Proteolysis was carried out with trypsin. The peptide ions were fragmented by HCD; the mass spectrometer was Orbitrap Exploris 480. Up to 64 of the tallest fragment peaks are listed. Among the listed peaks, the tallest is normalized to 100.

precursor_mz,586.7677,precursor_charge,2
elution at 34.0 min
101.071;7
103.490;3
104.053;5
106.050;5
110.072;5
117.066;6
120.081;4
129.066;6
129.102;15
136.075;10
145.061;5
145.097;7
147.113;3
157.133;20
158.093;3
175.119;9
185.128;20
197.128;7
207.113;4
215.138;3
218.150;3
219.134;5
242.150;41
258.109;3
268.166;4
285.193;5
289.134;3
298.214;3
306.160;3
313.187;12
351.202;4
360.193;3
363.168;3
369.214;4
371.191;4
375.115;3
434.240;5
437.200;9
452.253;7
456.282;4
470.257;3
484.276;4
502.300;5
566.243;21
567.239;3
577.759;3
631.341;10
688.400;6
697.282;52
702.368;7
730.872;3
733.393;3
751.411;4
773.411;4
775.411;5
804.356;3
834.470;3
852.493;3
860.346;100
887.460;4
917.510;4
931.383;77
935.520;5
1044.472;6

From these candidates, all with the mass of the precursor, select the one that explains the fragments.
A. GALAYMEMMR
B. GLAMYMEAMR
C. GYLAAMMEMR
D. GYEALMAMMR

The peptide is GALAYMEMMR (A).

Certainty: 0.99
Annotated peaks: 101.07: a2+ | 104.05: M immonium | 129.07: b2+ | 136.08: Y immonium | 157.13: internal AL-CO | 158.09: y1-NH3+ | 175.12: y1+ | 185.13: internal AL | 242.15: b3+ | 285.19: a4+ | 289.13: y2-NH3+ | 306.16: y2+ | 313.19: b4+ | 437.20: y3+ | 566.24: y4+ | 577.76: precursor-H2O++ | 697.28: y5+ | 860.35: y6+ | 931.38: y7+ | 1044.47: y8+
Likely co-fragmented peptide: SGDDVMKAMQDALKNKEALNAAEANVAK/5 at m/z 587.30, with 145.06: b2+ | 147.11: y1+ | 218.15: y2+ | 375.12: b4+ | 502.30: y5+ | 631.34: y6+ | 773.41: y8+ | 804.36: b8+ | 887.46: y9+